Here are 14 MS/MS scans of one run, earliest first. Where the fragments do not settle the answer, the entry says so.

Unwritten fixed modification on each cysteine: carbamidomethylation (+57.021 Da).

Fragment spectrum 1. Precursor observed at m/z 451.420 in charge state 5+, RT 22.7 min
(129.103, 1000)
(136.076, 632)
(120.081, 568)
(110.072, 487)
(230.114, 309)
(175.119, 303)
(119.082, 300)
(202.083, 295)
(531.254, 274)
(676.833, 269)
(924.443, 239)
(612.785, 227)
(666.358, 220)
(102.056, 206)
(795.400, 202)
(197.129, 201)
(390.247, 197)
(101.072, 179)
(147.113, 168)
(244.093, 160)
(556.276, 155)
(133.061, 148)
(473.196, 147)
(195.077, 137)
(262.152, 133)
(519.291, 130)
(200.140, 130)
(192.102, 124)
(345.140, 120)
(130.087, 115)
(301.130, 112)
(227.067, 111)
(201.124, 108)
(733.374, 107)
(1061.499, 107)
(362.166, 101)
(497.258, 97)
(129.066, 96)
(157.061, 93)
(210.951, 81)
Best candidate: TQDQISN(deam)IKYHEEFEKSR
Match confidence: likely
Next best: TQDQISNIKYHEEFEKSR with an M+1 precursor [long shot]; TQDQ(deam)ISNIKYHEEFEKSR [long shot]
Assigned peaks (best match): 175.119 is y1+, 262.152 is y2+, 390.247 is y3+, 519.291 is y4+, 666.358 is y5+, 795.400 is y6+, 924.443 is y7+, 1061.499 is y8+, 531.254 is y8++, 612.785 is y9++, 676.833 is y10++, 733.374 is y11++, 230.114 is b2+, 345.140 is b3+, 473.196 is b4+, 201.124 is internal IS, 244.093 is internal QD, 301.130 is internal YH, 101.072 is imm(Q), 102.056 is imm(E), 110.072 is imm(H), 120.081 is imm(F), 136.076 is imm(Y)

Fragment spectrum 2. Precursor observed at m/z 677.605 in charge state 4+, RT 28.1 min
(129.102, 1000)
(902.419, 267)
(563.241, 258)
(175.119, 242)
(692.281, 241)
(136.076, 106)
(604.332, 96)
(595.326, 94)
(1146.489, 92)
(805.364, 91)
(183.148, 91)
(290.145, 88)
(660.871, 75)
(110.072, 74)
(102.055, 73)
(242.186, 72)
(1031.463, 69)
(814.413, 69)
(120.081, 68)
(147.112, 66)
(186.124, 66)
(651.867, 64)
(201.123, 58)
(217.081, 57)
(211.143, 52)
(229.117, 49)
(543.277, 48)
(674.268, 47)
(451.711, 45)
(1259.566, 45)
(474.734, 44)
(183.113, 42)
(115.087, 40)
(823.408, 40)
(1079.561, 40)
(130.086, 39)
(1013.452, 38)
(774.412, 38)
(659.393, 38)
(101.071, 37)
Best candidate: IKQIRHESGASIKIDEPLEGSEDR
Match confidence: near certain
Assigned peaks: 175.119 is y1+, 290.145 is y2+, 563.241 is y5+, 692.281 is y6+, 805.364 is y7+, 902.419 is y8+, 451.711 is y8++, 1031.463 is y9+, 1146.489 is y10+, 1259.566 is y11+, 242.186 is b2+, 604.332 is b11++, 660.871 is b12++, 674.268 is y6-H2O+, 1013.452 is y9-H2O+, 595.326 is b11-H2O++, 651.867 is b12-H2O++, 183.113 is internal SI-H2O, 183.148 is internal PL-CO, 201.123 is internal SI, 211.143 is internal PL, 217.081 is internal ES, 229.117 is internal ID, 101.071 is imm(Q), 102.055 is imm(E), 110.072 is imm(H)

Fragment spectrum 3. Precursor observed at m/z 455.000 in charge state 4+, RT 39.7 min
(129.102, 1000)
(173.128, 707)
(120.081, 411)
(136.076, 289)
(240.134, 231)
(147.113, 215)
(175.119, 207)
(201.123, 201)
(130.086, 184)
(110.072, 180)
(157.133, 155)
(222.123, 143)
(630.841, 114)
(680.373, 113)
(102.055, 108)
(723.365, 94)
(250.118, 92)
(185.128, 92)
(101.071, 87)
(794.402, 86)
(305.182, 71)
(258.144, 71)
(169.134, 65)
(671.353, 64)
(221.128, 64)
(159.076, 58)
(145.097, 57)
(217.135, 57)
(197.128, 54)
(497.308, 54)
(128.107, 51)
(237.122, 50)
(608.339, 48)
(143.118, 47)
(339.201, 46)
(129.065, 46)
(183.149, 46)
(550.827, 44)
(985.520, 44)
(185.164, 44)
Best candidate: SLEKVCADLIRGAKEK
Match confidence: very likely
Assigned peaks: 147.113 is y1+, 550.827 is y10++, 630.841 is y11++, 680.373 is y12++, 201.123 is b2+, 129.102 is y1-H2O+, 130.086 is y1-NH3+, 258.144 is y2-H2O+, 173.128 is a2+, 102.055 is imm(E)

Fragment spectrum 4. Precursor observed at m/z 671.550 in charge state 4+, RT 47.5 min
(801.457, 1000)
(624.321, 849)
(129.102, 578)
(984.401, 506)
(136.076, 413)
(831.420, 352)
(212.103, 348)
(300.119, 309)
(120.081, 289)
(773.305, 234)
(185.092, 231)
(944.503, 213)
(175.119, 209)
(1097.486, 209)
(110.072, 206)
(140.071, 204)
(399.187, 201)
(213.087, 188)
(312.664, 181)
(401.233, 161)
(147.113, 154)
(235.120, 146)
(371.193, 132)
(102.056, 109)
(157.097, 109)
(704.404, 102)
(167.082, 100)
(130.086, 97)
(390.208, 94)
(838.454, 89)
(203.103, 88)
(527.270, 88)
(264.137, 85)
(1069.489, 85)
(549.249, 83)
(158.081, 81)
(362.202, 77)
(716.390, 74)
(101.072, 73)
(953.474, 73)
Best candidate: ETPN(deam)ICPHSGENTEYDTIPHTNR
Match confidence: long shot
Next best: ETPNICPHSGENTEYDTIPHTNR with an M+1 precursor [long shot]; ETPNICPHSGEN(deam)TEYDTIPHTNR [long shot]
Assigned peaks (best match): 175.119 is y1+, 390.208 is y3+, 527.270 is y4+, 264.137 is y4++, 624.321 is y5+, 312.664 is y5++, 838.454 is y7+, 953.474 is y8+, 213.087 is b2-H2O+, 102.056 is a1+, 203.103 is a2+, 110.072 is imm(H), 136.076 is imm(Y)

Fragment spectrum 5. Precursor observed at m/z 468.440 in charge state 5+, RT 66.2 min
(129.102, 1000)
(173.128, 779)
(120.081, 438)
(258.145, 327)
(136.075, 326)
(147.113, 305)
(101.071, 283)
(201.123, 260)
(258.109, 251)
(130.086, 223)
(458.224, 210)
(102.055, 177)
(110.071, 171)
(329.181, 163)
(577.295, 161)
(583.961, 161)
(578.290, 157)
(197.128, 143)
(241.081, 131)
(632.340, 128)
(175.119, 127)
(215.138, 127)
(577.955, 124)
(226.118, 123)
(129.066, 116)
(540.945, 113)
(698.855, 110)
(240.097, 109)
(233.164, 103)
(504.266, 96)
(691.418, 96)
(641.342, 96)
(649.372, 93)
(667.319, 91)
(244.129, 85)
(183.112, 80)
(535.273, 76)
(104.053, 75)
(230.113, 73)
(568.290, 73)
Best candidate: SIQEIQ(deam)ELDKDDESLRKYK
Match confidence: likely
Next best: SIQEIQELDKDDESLRKYK with an M+1 precursor [long shot]
Assigned peaks (best match): 147.113 is y1+, 577.295 is y9++, 641.342 is y10++, 698.855 is y11++, 201.123 is b2+, 329.181 is b3+, 458.224 is b4+, 129.102 is y1-H2O+, 130.086 is y1-NH3+, 568.290 is y9-H2O++, 632.340 is y10-H2O++, 183.112 is b2-H2O+, 173.128 is a2+, 101.071 is imm(Q), 102.055 is imm(E), 136.075 is imm(Y)

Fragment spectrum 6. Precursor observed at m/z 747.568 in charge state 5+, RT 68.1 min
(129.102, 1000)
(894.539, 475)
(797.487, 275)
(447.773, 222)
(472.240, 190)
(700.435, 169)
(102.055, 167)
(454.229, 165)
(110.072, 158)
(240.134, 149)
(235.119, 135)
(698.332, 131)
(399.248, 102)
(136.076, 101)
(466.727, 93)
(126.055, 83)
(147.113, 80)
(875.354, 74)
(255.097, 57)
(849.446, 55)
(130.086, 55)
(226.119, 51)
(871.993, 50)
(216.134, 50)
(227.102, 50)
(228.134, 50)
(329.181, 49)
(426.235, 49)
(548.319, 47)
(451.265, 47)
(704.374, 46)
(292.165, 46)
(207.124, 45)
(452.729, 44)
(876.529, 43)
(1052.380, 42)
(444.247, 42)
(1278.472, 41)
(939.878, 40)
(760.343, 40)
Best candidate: (ac)-TEKAPEPHVEEDDDDELDSKLNYKPPPQKSLK
Match confidence: very likely
Assigned peaks: 147.113 is y1+, 700.435 is y6+, 797.487 is y7+, 399.248 is y7++, 894.539 is y8+, 447.773 is y8++, 871.993 is y15++, 472.240 is b4+, 698.332 is b6+, 466.727 is b8++, 875.354 is b15++, 939.878 is b16++, 129.102 is y1-H2O+, 130.086 is y1-NH3+, 876.529 is y8-H2O+, 255.097 is b2-H2O+, 454.229 is b4-H2O+, 444.247 is a4+, 207.124 is internal PH-CO, 216.134 is internal SK, 226.119 is internal PQ, 227.102 is internal PE, 228.134 is internal LN, 235.119 is internal PH, 292.165 is internal YK, 329.181 is internal EKA, 426.235 is internal EKAP, 451.265 is internal PPQK, 548.319 is internal PPPQK, 102.055 is imm(E), 110.072 is imm(H), 136.076 is imm(Y)

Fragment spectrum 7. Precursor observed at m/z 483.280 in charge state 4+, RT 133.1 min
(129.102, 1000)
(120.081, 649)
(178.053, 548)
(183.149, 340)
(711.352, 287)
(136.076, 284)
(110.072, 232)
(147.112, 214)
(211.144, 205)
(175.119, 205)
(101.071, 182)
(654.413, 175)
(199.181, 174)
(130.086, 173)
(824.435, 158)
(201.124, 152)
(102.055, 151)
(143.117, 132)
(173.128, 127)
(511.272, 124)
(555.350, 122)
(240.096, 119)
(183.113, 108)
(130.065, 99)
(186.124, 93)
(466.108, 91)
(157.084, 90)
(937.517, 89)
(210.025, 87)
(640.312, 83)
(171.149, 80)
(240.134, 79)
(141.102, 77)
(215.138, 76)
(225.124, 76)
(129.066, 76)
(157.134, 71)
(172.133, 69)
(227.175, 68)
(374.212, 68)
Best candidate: KALIEVLQ(deam)PLIAEHQAR
Match confidence: likely
Next best: KALIEVLQPLIAEHQAR with an M+1 precursor [long shot]
Assigned peaks (best match): 175.119 is y1+, 374.212 is y3+, 511.272 is y4+, 640.312 is y5+, 711.352 is y6+, 824.435 is y7+, 937.517 is y8+, 555.350 is b5+, 654.413 is b6+, 183.113 is b2-NH3+, 101.071 is imm(Q), 102.055 is imm(E), 110.072 is imm(H)

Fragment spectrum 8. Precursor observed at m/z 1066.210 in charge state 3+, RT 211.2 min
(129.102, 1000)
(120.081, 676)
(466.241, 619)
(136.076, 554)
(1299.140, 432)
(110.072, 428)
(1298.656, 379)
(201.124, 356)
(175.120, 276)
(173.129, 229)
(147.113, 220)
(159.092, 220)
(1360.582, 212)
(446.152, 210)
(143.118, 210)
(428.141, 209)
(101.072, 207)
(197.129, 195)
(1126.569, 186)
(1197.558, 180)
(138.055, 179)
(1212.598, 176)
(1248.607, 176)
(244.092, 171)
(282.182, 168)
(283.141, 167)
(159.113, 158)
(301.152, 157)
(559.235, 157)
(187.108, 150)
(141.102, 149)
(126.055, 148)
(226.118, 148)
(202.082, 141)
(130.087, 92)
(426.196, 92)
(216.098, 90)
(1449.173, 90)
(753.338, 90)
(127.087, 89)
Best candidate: LSVNSVTAGDYSRPLHISTFINELDSGFR with an M+1 precursor
Match confidence: toss-up
Assigned peaks: 175.120 is y1+, 466.241 is y4+, 1298.656 is y11+, 1126.569 is y19++, 1212.598 is y21++, 201.124 is b2+, 282.182 is b3-H2O+, 173.129 is a2+, 159.113 is internal SV-CO, 187.108 is internal SV, 202.082 is internal NS, 216.098 is internal NE-CO, 244.092 is internal NE, 283.141 is internal SVN-H2O, 301.152 is internal SVN, 110.072 is imm(H), 120.081 is imm(F), 136.076 is imm(Y)

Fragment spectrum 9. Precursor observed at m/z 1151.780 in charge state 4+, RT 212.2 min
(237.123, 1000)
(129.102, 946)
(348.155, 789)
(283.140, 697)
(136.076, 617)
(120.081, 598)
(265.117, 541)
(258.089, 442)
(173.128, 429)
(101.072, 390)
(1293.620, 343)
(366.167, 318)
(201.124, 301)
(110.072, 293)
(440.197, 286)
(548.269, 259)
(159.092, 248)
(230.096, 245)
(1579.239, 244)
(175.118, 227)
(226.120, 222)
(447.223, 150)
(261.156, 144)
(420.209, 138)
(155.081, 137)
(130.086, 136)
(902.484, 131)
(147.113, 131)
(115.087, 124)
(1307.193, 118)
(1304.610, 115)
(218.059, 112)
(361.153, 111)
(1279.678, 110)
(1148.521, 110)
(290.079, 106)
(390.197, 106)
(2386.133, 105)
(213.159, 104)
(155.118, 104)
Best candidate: TYTVGCEECTVFPCLSIPCKLQSGTHCLWTDQLLQGSEK with an M+1 precursor
Match confidence: toss-up
Assigned peaks: 147.113 is y1+, 420.209 is y4+, 548.269 is y5+, 902.484 is y8+, 1293.620 is y22++, 265.117 is b2+, 366.167 is b3+, 129.102 is y1-H2O+, 130.086 is y1-NH3+, 348.155 is b3-H2O+, 447.223 is b4-H2O+, 237.123 is a2+, 173.128 is internal TV-CO, 201.124 is internal TV, 218.059 is internal GC, 230.096 is internal PC-CO, 258.089 is internal PC, 290.079 is internal CE, 361.153 is internal CTV, 101.072 is imm(Q), 110.072 is imm(H), 120.081 is imm(F), 136.076 is imm(Y), 159.092 is imm(W)

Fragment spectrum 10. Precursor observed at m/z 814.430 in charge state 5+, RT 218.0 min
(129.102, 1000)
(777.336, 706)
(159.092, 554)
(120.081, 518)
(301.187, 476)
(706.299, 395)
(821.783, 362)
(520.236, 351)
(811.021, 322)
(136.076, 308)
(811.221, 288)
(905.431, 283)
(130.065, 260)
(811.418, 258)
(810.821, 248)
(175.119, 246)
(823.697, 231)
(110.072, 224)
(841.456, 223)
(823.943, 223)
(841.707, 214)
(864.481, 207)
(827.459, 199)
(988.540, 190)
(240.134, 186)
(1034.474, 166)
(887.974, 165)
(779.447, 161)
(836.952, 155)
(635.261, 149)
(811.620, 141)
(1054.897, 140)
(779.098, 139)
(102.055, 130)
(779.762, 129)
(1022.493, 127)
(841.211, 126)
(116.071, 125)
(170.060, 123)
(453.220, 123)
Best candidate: RIQLVEEELDRAQERLATALQKLEEAEKAADESER with an M+1 precursor
Match confidence: very likely
Assigned peaks: 175.119 is y1+, 520.236 is y4+, 635.261 is y5+, 706.299 is y6+, 777.336 is y7+, 905.431 is y8+, 453.220 is y8++, 1034.474 is y9+, 779.098 is b20+++, 821.783 is b21+++, 864.481 is b22+++, 1054.897 is b27+++, 810.821 is prec-NH3^5, 102.055 is imm(E), 811.021 is prec-NH3^5 iso1, 811.221 is prec-NH3^5 iso2, 811.418 is prec-NH3^5 iso3

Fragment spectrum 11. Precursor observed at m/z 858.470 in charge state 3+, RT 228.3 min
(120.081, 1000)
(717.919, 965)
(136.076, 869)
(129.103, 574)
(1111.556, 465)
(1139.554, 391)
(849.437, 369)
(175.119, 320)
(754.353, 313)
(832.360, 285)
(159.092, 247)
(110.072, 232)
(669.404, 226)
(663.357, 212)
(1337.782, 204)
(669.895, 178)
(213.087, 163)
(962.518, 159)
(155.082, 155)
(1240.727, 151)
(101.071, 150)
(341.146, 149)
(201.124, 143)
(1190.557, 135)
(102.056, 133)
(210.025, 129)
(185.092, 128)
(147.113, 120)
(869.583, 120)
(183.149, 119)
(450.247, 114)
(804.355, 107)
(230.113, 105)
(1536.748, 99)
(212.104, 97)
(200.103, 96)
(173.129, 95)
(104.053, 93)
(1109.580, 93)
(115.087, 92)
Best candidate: MEAQRSEPPLPPGGQELLELLLR
Match confidence: very likely
Assigned peaks: 175.119 is y1+, 869.583 is y7+, 1240.727 is y11+, 1337.782 is y12+, 717.919 is y13++, 832.360 is b7+, 1139.554 is b10+, 1111.556 is a10+, 212.104 is internal PGG, 101.071 is imm(Q), 102.056 is imm(E), 104.053 is imm(M)

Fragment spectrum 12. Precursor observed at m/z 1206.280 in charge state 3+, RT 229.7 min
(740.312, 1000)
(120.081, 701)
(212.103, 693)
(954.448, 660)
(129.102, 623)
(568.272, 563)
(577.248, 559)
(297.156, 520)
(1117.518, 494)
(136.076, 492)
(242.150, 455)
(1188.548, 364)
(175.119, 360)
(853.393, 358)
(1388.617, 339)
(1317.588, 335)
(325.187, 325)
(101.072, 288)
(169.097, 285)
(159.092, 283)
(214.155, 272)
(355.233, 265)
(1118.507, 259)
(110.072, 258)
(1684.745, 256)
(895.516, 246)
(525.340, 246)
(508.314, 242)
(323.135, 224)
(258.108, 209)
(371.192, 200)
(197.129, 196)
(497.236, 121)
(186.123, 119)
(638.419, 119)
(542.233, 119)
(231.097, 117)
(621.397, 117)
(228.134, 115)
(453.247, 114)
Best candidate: QILLGIQELLNEPNIQDPAQAEAYTIYCQNR with an M+1 precursor
Match confidence: very likely
Assigned peaks: 175.119 is y1+, 577.248 is y4+, 740.312 is y5+, 853.393 is y6+, 954.448 is y7+, 1117.518 is y8+, 1188.548 is y9+, 1317.588 is y10+, 1388.617 is y11+, 1684.745 is y14+, 242.150 is b2+, 355.233 is b3+, 525.340 is b5+, 638.419 is b6+, 895.516 is b8+, 508.314 is b5-NH3+, 621.397 is b6-NH3+, 101.072 is a1+, 214.155 is a2+, 169.097 is internal PA, 212.103 is internal PN, 228.134 is internal LN, 258.108 is internal QE, 297.156 is internal PAQ, 325.187 is internal PNI, 371.192 is internal IQE, 453.247 is internal PNIQ, 497.236 is internal PAQAE, 568.272 is internal PNIQD, 136.076 is imm(Y)

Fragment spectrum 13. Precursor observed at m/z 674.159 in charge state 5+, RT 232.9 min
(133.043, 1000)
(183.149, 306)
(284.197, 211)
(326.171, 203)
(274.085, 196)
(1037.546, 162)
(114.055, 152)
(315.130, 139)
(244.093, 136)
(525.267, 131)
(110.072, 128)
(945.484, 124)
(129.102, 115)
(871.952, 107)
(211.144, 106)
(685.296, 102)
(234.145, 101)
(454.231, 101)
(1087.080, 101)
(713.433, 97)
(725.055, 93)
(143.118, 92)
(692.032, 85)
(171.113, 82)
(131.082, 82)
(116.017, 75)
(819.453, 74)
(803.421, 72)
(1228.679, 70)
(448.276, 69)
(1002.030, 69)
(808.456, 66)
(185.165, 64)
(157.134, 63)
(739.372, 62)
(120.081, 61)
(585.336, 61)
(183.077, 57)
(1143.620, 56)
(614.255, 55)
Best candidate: (ac)-ACPLDQAIGLLVAIFHKYSGREGDKHTLSK
Match confidence: near certain
Assigned peaks: 234.145 is y2+, 448.276 is y4+, 585.336 is y5+, 713.433 is y6+, 739.372 is y13++, 803.421 is y14++, 871.952 is y15++, 945.484 is y16++, 1002.030 is y17++, 1037.546 is y18++, 692.032 is y18+++, 1087.080 is y19++, 725.055 is y19+++, 1143.620 is y20++, 1228.679 is y22++, 819.453 is y22+++, 114.055 is b1+, 274.085 is b2+, 129.102 is y1-H2O+, 284.197 is internal IGL, 315.130 is internal DQA, 326.171 is internal PLD, 454.231 is internal PLDQ, 525.267 is internal PLDQA, 110.072 is imm(H), 120.081 is imm(F), 133.043 is imm(C(cam))

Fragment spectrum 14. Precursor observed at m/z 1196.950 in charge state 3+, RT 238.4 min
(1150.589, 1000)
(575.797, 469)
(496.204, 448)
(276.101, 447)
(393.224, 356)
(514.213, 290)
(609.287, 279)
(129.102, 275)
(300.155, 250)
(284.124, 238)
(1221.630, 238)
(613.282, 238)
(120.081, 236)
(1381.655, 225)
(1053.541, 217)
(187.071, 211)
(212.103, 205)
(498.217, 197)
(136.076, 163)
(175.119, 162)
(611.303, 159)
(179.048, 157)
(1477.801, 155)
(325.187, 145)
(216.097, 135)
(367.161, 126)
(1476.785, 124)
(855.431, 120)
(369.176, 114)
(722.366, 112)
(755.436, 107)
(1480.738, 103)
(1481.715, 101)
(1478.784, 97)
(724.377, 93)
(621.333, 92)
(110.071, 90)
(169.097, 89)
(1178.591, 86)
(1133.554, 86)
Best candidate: QSLGELIGTLNAAKVPADTEVVCAPPTAYIDFAR with an M+1 precursor
Match confidence: toss-up
Next best: QSLGELIGTLN(deam)AAKVPADTEVVCAPPTAYIDFAR [long shot]; Q(deam)SLGELIGTLNAAKVPADTEVVCAPPTAYIDFAR [long shot]
Assigned peaks (best match): 175.119 is y1+, 393.224 is y3+, 621.333 is y5+, 855.431 is y7+, 1053.541 is y9+, 1150.589 is y10+, 575.797 is y10++, 1221.630 is y11+, 1381.655 is y12+, 1480.738 is y13+, 216.097 is b2+, 1133.554 is y10-NH3+, 369.176 is b4-NH3+, 498.217 is b5-NH3+, 611.303 is b6-NH3+, 724.377 is b7-NH3+, 169.097 is internal PA, 187.071 is internal GE, 284.124 is internal PAD, 300.155 is internal LGE, 514.213 is internal PADTE, 613.282 is internal PADTEV, 120.081 is imm(F), 136.076 is imm(Y)

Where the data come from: The sample was obtained from Homo sapiens. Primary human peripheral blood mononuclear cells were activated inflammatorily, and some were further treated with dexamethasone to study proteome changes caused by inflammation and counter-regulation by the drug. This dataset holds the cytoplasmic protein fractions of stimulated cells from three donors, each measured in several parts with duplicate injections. The sample: material: peripheral blood mononuclear cells; treatment: inflammatory stimulation; extract: cytoplasmic protein fraction; method: Q Exactive, shotgun LC-MS/MS. The peptides come from proteins digested with trypsin. Note that fragmentation was by HCD.